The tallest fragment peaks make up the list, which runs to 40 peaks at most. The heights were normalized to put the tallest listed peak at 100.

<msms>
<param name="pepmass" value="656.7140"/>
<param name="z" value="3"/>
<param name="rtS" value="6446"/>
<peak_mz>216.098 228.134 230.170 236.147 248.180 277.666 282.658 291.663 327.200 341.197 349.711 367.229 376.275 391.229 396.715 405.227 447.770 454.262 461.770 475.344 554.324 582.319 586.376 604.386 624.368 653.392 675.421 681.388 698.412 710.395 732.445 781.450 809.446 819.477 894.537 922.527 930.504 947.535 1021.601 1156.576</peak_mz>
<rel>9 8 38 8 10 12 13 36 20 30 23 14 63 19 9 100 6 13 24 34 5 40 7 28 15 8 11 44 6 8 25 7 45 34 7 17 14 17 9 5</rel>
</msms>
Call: (+229.16)-HSQVQLVQSGAEVK(+229.16) (99%)
PTMs: a TMT 6/10/11-plex tag on the N-terminus and a TMT 6/10/11-plex tag on K14 | Molecular formula: C80[13C]8H148N22[15N]2O26 | Theoretical neutral mass: 1967.1206 Da | Share of listed intensity explained: 84% | Backbone bonds with an ion: 13 of 13 | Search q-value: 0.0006 | Order not fixed by the main ion series: none
Assigned peaks: 376.275 = y1+, 475.344 = y2+, 604.386 = y3+, 675.421 = y4+, 732.445 = y5+, 819.477 = y6+, 947.535 = y7+, 367.229 = b1+, 454.262 = b2+, 582.319 = b3+, 291.663 = b3++, 681.388 = b4+, 341.197 = b4++, 809.446 = b5+, 405.227 = b5++, 922.527 = b6+, 461.770 = b6++, 1021.601 = b7+, 586.376 = y3-H2O+, 930.504 = y7-NH3+, 282.658 = b3-H2O++, 396.715 = b5-NH3++, 554.324 = a3+, 653.392 = a4+, 781.450 = a5+, 894.537 = a6+, 216.098 = internal SQ, 228.134 = internal QV, 230.170 = whole tag

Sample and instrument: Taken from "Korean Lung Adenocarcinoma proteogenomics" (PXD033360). The material is from Homo sapiens. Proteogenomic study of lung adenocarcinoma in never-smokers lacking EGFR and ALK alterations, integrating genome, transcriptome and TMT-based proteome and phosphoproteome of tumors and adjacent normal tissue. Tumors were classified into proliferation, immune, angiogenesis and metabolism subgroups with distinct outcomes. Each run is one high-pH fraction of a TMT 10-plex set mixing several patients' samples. Experimental condition: material: lung tissue; clinical group: never-smoker lung adenocarcinoma without EGFR or ALK alteration; extract: tryptic peptides, high-pH reversed-phase fraction, global proteome; fraction: 15. Enzyme used for proteolysis: trypsin. Acquisition: HCD on Q Exactive.